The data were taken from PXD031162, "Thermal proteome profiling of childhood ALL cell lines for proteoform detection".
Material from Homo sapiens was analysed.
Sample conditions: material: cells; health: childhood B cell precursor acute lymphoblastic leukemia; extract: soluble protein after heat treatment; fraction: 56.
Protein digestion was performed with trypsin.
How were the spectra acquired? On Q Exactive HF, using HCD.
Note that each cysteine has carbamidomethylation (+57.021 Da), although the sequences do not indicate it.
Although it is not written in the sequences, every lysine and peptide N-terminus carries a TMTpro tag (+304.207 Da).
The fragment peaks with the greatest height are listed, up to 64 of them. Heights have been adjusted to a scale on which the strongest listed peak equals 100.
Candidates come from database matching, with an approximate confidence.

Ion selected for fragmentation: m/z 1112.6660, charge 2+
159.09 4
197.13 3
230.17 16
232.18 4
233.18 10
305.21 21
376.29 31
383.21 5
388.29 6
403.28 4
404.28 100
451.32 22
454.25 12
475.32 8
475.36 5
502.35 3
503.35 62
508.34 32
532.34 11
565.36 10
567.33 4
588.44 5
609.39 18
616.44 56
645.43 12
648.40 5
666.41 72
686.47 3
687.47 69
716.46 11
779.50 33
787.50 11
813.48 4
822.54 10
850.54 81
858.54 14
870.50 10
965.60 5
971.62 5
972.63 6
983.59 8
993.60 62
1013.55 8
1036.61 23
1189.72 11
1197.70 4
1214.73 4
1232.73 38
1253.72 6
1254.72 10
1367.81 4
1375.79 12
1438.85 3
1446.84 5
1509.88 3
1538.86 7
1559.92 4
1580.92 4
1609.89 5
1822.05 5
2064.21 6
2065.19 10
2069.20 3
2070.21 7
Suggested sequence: VAGIAAALGGGVLGFTGGK
Confidence: firm
Matched intensity: 38%; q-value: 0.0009; Measured neutral mass: 2223.317 Da
Interpreted peaks:
305.21	intact tag
376.29	a1
404.28	b1
451.32	y1
475.32	b2
508.34	y2
532.34	b3
565.36	y3
645.43	b4
648.40	y4-18
666.41	y4
716.46	b5
787.50	b6
813.48	y5
858.54	b7
870.50	y6
971.62	b8
972.63	b8 M+1
983.59	y7
1253.72	y11